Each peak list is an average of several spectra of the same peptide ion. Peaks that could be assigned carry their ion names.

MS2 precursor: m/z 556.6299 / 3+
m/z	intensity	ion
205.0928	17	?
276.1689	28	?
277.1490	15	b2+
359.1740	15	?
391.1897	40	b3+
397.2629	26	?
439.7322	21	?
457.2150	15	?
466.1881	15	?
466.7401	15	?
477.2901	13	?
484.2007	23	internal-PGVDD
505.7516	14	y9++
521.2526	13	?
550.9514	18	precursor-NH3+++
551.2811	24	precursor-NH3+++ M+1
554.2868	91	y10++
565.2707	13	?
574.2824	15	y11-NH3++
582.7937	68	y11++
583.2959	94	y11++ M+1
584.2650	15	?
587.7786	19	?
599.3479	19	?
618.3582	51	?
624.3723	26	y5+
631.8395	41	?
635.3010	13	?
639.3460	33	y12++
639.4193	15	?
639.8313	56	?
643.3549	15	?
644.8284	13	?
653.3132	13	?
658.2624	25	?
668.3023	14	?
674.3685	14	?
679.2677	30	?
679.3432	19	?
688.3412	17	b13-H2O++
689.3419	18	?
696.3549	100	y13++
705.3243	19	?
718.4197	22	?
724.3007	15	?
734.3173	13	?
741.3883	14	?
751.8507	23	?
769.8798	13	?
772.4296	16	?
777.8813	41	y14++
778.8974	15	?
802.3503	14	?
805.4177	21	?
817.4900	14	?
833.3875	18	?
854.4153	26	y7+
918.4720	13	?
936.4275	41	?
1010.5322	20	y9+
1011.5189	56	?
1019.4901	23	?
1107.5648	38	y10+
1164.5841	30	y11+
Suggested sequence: IYNLGPGVDDHLVQK (near certain)
Modified residues: none | Formula: C75H118N20O23 | Share of listed intensity explained: 44%

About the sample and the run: organism=Zea mays. Fragmentation used: CID.